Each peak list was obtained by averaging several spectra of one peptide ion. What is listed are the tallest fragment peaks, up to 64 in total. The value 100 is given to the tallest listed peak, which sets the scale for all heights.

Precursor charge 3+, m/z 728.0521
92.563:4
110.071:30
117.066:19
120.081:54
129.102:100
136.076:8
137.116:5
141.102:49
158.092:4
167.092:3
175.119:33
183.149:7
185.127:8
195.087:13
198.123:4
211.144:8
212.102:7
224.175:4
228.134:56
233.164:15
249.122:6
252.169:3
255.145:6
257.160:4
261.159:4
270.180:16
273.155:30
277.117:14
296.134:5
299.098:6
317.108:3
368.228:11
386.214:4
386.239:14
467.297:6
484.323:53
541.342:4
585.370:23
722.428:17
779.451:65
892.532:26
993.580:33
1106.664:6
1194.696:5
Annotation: {"y1 +R": 175.119, "y4 +PLV": 484.323, "y5 +T": 585.370, "y6 +H": 722.428, "y7 +G": 779.451, "y8 +I": 892.532, "y9 +T": 993.580, "y10 +L": 1106.664, "y1-NH3": 158.092, "y2-NH3": 257.160, "y4-NH3": 467.297, "internal GH-CO": 167.092, "internal PL-CO": 183.149, "internal GH": 195.087, "internal PL": 211.144, "internal IF-CO": 233.164, "internal FE-CO": 249.122, "internal IF": 261.159, "internal FE": 277.117, "internal GHT": 296.134, "internal DNS-H2O": 299.098, "internal DNS": 317.108, "immonium H": 110.071, "immonium F": 120.081}
Suggested sequence: M(+15.99)SK(+8.01)IFEDNSLTIGHTPLVR
Match probability: 90%
Monoisotopic mass: 2181.1343 Da
Intensity explained: 55%
Bond coverage: 8 of 18
Source protein: Cysteine synthase A (cysK, P0ABK5)
Protein positions: 1-19
Residues the ladder does not order: M1-S9, P16-V18

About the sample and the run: Sample species: Escherichia coli. MS2 fragmentation method: HCD.